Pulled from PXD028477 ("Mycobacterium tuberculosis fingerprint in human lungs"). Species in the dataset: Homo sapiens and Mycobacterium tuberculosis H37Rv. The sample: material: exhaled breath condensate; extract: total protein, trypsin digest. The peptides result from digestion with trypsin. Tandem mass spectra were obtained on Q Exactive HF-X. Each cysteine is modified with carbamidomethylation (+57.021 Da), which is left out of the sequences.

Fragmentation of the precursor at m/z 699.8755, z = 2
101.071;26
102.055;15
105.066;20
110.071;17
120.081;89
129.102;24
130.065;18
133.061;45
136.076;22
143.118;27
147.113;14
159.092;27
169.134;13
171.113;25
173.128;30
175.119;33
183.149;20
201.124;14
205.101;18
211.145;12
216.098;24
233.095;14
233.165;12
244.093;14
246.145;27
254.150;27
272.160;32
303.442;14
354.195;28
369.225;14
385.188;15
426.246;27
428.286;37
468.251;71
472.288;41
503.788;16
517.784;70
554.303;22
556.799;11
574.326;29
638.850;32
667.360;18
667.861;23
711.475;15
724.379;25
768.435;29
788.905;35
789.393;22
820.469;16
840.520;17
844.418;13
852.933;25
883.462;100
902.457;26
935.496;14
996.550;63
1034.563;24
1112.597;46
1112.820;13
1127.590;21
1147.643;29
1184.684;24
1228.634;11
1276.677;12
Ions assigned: y1 = 175.12; y3 = 369.23; y4 = 426.25; y5 = 554.30; y7 = 768.44; y8 = 883.46; y9 = 996.55; y11 = 1228.63; b2 = 171.11; b3 = 272.16; b3-H2O = 254.15; b4-H2O = 385.19; a2 = 143.12; immonium Q = 101.07
Peptide call: GITMIDTIQGPPR
P(correct): 99%
Mods: none
Elemental formula: C60H103N17O19S
Calculated monoisotopic mass: 1397.7337 Da
Error: +2.0 ppm
Bonds covered: 9 of 12
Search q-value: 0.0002
From protein: 2-oxoadipate dioxygenase/decarboxylase (Rv3292, P9WL01)
Position in protein: 244-256
Protein's organism: Mycobacterium tuberculosis
Observed mass: 1397.736 Da
Apparently also in the isolation window: SQGSTVEGILPIAK (2+, m/z 700.39): y1 = 147.11; b2 = 216.10; y4 = 428.29; y7 = 711.48; y8 = 840.52; y12 = 1184.68